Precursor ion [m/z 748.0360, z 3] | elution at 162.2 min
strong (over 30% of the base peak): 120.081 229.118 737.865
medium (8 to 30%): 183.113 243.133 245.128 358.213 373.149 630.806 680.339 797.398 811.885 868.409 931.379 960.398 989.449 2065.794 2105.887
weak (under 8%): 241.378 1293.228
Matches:
1. FPLYNLGFGHNVDFNFLEV, probability 0.90
Modifications: none
Molecular formula: C109H148N24O28
Monoisotopic mass: 2241.0895 Da
Intensity explained: 70%
Bond coverage: 6 of 18
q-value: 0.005
Protein match: Inter-alpha-trypsin inhibitor heavy chain H1 (ITIH1, P19827)
Neutral mass: 2241.086 Da
Assigned peaks: b2 (245.128), b3 (358.213), b11^2 (630.806), b12^2 (680.339), b13^2 (737.865), b15^2 (868.409), y2-H2O (229.118), internal LE (243.133), imm. F (120.081)

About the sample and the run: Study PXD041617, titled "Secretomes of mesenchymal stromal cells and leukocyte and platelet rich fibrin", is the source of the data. The sample was sourced from Homo sapiens. Sample conditions: material: L-PRF conditioned medium; extract: conditioned medium, 3 kDa ultrafiltration. Digested with trypsin. These are HCD spectra acquired on LTQ Orbitrap Elite.